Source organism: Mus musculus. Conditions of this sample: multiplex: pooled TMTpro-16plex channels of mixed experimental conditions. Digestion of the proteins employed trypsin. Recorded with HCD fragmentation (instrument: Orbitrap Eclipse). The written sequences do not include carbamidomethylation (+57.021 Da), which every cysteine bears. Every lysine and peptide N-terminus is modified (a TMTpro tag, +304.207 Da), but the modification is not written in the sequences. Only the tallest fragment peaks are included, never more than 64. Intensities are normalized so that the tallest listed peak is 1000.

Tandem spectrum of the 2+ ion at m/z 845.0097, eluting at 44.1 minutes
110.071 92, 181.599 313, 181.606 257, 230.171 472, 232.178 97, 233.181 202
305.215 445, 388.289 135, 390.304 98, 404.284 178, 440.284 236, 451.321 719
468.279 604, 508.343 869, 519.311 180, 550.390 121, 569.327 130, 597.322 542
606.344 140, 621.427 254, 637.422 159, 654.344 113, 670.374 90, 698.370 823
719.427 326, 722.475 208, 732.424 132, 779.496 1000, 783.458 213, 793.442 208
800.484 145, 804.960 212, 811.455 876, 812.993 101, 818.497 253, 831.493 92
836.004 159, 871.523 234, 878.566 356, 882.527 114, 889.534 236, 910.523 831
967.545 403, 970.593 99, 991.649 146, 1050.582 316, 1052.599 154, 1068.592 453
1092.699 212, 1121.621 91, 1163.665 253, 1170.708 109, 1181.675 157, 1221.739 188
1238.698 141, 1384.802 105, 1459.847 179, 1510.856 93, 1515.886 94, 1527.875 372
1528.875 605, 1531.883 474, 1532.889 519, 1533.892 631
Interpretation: YETLVGTIGK
Conf.: secure, 99%
Bond coverage: 9 of 9 | Precursor neutral mass: 1688.005 Da | Order not shown by the fragments: none
Ion assignments:
451.321: y1
508.343: y2
621.427: y3
722.475: y4
779.496: y5
878.566: y6
991.649: y7
1092.699: y8
1221.739: y9
468.279: b1
597.322: b2
698.370: b3
811.455: b4
910.523: b5
967.545: b6
1068.592: b7
1181.675: b8
1238.698: b9
793.442: b4-H2O
1050.582: b7-H2O
1163.665: b8-H2O
440.284: a1
569.327: a2
670.374: a3
783.458: a4
882.527: a5
836.004: prec-H2O²⁺
305.215: whole tag